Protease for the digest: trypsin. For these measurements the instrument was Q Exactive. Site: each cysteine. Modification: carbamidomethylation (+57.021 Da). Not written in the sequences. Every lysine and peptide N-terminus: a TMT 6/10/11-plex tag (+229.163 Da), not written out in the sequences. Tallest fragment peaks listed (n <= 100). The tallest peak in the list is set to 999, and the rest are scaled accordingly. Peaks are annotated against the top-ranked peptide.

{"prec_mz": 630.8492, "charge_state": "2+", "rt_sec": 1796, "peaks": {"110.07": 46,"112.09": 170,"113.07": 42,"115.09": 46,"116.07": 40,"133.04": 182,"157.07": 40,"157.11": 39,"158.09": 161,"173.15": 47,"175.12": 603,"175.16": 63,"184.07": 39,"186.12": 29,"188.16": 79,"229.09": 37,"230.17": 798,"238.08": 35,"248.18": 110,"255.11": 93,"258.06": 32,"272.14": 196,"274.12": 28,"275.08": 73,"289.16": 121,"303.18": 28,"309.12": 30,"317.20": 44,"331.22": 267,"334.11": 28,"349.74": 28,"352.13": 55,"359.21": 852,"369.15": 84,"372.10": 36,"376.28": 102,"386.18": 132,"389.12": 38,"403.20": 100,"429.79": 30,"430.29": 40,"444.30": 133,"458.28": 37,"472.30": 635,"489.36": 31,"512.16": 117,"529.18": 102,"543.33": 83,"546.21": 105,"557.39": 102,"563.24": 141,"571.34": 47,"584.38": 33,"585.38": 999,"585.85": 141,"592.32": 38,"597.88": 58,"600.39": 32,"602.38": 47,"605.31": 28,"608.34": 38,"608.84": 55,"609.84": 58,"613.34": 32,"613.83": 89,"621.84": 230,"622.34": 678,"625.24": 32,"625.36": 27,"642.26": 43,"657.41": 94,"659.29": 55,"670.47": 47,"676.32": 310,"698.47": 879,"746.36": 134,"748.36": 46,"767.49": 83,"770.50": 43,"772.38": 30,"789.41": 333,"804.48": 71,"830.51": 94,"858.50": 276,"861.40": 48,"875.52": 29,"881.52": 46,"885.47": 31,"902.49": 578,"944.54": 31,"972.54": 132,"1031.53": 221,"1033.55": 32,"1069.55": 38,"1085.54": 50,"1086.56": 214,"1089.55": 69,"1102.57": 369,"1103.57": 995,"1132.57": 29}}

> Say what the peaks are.
y1 +R = 175.12, y2 +N = 289.16, y3 +N = 403.20, y4 +C = 563.24, y5 +L = 676.32, y6 +L = 789.41, y7 +L = 902.49, b1 +E = 359.21, b2 +L = 472.30, b3 +L = 585.38, b4 +L = 698.47, b5 +C = 858.50, b6 +N = 972.54, y1-H2O = 157.11, y1-NH3 = 158.09, y2-NH3 = 272.14, y3-NH3 = 386.18, y4-NH3 = 546.21, y5-NH3 = 659.29, y6-NH3 = 772.38, y7-NH3 = 885.47, b7-NH3 = 1069.55, a1 = 331.22, a2 = 444.30, a3 = 557.39, a4 = 670.47, a6 = 944.54, prec-H2O^2 = 621.84, prec-NH3^2 = 622.34, internal NN = 229.09, internal LC = 274.12, internal CN = 275.08, internal CNN = 389.12, R-NH3 immonium = 112.09, C(cam) immonium = 133.04, intact tag = 230.17

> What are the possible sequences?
{"ELLLCNNR": "99%"}

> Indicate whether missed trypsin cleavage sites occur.
There are none.